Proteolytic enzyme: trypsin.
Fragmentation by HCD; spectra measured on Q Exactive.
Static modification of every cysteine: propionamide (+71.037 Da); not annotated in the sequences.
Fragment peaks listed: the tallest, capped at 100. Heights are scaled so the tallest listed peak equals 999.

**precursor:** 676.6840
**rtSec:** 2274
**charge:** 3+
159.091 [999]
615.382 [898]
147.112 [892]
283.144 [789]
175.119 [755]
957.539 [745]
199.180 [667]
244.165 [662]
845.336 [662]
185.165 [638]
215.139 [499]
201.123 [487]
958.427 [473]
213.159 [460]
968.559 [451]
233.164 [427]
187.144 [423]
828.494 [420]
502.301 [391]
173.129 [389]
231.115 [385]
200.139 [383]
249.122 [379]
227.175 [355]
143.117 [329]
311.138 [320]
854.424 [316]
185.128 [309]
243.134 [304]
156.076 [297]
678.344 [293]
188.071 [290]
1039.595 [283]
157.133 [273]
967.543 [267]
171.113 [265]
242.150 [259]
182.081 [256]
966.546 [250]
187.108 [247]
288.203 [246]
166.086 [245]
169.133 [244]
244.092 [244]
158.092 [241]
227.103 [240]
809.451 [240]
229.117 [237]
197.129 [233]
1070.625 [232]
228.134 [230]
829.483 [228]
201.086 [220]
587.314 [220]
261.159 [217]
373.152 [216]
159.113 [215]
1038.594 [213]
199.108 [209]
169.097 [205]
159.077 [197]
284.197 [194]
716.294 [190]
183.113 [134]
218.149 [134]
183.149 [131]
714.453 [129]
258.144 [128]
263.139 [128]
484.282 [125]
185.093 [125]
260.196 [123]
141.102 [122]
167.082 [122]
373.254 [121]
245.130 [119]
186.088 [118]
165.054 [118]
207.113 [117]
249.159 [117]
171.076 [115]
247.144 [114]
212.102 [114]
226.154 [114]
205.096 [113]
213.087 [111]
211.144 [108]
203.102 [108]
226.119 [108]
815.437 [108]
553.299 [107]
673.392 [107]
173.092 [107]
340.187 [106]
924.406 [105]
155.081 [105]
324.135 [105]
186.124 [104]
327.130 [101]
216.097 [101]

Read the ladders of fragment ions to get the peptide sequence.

The precursor ion at m/z 676.6840 carries charge 3+, so its neutral mass is 2027.030 Da.

y ions in order from the C-terminus, measured from water plus a proton (19.018):
y1 175.119: +156.101 = R
y3 373.254: +198.135 = possibly V + V
y4 502.301: +129.047 = E
y5 615.382: +113.081 = L/I
y6 714.453: +99.071 = V
y7 828.494: +114.041 = N
y8 957.539: +129.045 = E
y9 1070.625: +113.086 = L/I
Subtracting the last y ion from MH+: 957.41 = an unassigned stretch

Take a proton (1.007) as the start and read the b series from the N-terminus:
b ion 716.294: +715.287 = an unassigned stretch
b ion 845.336: +129.042 = E
b ion 958.427: +113.091 = L/I

So far the sequence reads [715.287 Da]ELLENVLE[198.135 Da]R, with masses in place of the unread parts. I and L are not distinguished.

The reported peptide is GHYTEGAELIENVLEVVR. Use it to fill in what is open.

The gap of 715.287 is GHYTEGA, calculated 715.293.
The gap of 198.135 is VV, calculated 198.137.
Its calculated mass is 2027.032 Da, and the precursor gives 2027.030.

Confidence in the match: 99%
Ion assignments:
175.119,y1
373.254,y3
502.301,y4
615.382,y5
714.453,y6
828.494,y7
957.539,y8
1070.625,y9
716.294,b7
845.336,b8
958.427,b9
158.092,y1-NH3
484.282,y4-H2O